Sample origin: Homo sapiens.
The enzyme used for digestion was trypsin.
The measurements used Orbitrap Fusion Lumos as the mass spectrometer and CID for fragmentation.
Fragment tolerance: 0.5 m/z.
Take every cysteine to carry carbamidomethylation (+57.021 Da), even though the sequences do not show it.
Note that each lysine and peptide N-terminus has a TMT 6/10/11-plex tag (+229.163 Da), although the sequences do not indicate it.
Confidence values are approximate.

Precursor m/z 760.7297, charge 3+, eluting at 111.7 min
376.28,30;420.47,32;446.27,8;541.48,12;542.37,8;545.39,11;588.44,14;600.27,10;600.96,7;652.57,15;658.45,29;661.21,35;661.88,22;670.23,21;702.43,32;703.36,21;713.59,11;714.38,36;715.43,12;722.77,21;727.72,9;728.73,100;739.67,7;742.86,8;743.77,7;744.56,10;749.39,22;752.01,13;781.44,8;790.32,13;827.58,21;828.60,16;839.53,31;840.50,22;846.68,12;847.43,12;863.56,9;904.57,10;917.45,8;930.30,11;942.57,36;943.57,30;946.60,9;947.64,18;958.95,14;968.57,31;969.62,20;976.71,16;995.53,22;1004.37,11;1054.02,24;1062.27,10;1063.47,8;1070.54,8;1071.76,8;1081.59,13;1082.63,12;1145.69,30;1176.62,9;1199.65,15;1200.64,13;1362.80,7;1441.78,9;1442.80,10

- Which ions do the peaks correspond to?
  y(7) 2+: 420.47
y(9) 2+: 541.48
y(5): 588.44
b(8) 2+: 600.27
y(11) 2+: 670.23
y(6): 702.43
b(4): 714.38
b(4) isotope: 715.43
y(12) 2+: 727.72
b(5): 827.58
y(7): 839.53
y(7) isotope: 840.50
b(6): 942.57
b(14) 2+: 947.64
y(8): 968.57
b(15) 2+: 1004.37
b(7): 1070.54
y(9): 1081.59
b(8): 1199.65
b(8) isotope: 1200.64
b(10): 1441.78

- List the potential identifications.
  LQNEIDQELEHNNSLVR [very high]